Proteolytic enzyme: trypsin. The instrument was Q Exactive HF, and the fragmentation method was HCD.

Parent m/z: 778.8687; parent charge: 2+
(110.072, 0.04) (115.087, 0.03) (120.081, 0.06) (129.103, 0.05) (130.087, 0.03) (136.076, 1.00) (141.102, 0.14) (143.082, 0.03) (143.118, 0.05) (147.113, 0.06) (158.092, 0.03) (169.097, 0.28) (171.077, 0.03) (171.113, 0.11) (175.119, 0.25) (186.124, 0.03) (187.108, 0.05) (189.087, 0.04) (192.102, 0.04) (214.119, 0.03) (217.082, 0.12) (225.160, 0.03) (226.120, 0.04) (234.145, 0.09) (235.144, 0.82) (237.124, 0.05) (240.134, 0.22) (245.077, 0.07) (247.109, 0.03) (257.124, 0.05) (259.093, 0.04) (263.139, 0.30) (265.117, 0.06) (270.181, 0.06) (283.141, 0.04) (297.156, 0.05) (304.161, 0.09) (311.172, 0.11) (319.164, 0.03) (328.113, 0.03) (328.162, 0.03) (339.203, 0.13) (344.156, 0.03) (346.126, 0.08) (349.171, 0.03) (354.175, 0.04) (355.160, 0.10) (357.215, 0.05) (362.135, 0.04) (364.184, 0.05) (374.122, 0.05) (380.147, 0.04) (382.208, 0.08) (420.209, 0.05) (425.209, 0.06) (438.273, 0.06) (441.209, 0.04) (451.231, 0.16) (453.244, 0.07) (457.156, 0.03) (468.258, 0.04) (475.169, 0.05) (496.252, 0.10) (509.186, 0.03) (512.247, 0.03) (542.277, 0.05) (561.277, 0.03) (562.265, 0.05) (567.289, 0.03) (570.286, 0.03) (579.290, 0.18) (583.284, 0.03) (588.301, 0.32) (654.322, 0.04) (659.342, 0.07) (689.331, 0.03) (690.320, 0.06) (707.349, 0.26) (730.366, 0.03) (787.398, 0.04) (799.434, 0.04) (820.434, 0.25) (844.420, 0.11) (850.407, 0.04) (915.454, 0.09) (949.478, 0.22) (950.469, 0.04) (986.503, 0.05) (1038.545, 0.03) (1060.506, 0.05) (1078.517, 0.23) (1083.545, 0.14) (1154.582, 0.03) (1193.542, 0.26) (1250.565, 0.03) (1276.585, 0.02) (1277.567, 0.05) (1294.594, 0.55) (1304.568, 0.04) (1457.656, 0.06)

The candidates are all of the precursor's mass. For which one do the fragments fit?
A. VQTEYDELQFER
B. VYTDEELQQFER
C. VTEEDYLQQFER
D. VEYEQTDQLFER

Answer B: VYTDEELQQFER.

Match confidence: firm, 99%
Peaks accounted for: 175.12 y1; 304.16 y2; 451.23 y3; 579.29 y4; 707.35 y5; 820.43 y6; 949.48 y7; 1078.52 y8; 1193.54 y9; 1294.59 y10; 1457.66 y11; 263.14 b2; 364.18 b3; 158.09 y1-NH3; 561.28 y4-H2O; 562.27 y4-NH3; 689.33 y5-H2O; 690.32 y5-NH3; 1060.51 y8-H2O; 1276.59 y10-H2O; 1277.57 y10-NH3; 235.14 a2; 189.09 TD-CO internal; 217.08 TD internal; 237.12 YT-CO internal; 245.08 DE internal; 247.11 YT-H2O internal; 257.12 QQ internal; 259.09 EE internal; 265.12 YT internal; 328.11 TDE-H2O internal; 346.13 TDE internal; 362.14 YTD-H2O internal; 374.12 DEE internal; 380.15 YTD internal; 475.17 TDEE internal; 509.19 YTDE internal; 120.08 imm(F); 136.08 imm(Y)